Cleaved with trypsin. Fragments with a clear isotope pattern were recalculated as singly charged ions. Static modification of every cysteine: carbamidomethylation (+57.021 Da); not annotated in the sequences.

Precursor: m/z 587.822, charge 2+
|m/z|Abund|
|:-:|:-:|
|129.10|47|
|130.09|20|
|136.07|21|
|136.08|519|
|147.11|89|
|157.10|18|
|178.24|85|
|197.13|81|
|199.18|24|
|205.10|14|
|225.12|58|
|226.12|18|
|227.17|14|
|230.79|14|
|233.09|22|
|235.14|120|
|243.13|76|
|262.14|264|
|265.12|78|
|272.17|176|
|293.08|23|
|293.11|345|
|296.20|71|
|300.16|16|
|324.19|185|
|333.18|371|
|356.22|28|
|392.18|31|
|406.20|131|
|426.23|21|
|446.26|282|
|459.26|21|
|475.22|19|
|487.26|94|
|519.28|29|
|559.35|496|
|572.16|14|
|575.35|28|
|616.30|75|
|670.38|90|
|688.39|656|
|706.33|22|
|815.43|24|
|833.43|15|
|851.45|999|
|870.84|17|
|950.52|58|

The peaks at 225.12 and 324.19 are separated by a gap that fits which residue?
The spacing comes out at 99.07. That corresponds to valine (V), residue mass 99.07.

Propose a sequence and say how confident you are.
(-17.03)-QLVYELLADK
Certainty: 0.99

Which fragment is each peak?
129.10 -> y1-18, 130.09 -> y1-17, 136.08 -> imm Y, 147.11 -> y1, 197.13 -> a2, 199.18 -> LL-28 internal, 225.12 -> b2, 227.17 -> LL internal, 243.13 -> EL internal, 262.14 -> y2, 265.12 -> YE-28 internal, 293.11 -> YE internal, 296.20 -> a3, 300.16 -> LAD internal, 324.19 -> b3, 333.18 -> y3, 356.22 -> ELL internal, 392.18 -> VYE internal, 406.20 -> YEL internal, 426.23 -> y7^2, 446.26 -> y4, 459.26 -> a4, 487.26 -> b4, 519.28 -> YELL internal, 559.35 -> y5, 616.30 -> b5, 670.38 -> y6-18, 688.39 -> y6, 851.45 -> y7, 950.52 -> y8

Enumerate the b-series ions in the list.
b2, b3, b4 and b5.